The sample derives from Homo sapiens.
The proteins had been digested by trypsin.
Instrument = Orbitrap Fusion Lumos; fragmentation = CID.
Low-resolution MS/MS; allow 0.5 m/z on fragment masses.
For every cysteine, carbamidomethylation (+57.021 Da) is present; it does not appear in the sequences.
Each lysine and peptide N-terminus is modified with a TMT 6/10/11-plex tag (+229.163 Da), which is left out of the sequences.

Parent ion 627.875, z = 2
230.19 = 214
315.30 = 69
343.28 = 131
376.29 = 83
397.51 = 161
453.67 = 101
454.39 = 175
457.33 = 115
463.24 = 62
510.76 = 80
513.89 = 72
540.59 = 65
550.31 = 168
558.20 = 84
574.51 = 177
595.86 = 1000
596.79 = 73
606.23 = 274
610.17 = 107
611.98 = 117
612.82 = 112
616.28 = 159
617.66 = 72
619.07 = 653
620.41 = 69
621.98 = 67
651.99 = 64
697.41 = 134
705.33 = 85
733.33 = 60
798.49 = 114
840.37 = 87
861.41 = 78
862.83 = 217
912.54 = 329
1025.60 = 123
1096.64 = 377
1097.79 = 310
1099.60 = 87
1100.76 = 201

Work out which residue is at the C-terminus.
K = lysine.

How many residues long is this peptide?
Peptide length = 7 residues.

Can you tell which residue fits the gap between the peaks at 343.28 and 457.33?
The difference is 114.05, which corresponds to asparagine (N), residue mass 114.04.

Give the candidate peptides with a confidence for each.
LNTFSSK
Match probability: 99%

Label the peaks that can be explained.
- 376.29: y1
- 463.24: y2
- 550.31: y3
- 697.41: y4
- 798.49: y5
- 912.54: y6
- 343.28: b1
- 457.33: b2
- 705.33: b4
- 861.41: b6-H2O
- 315.30: a1
- 619.07: p-H2O^2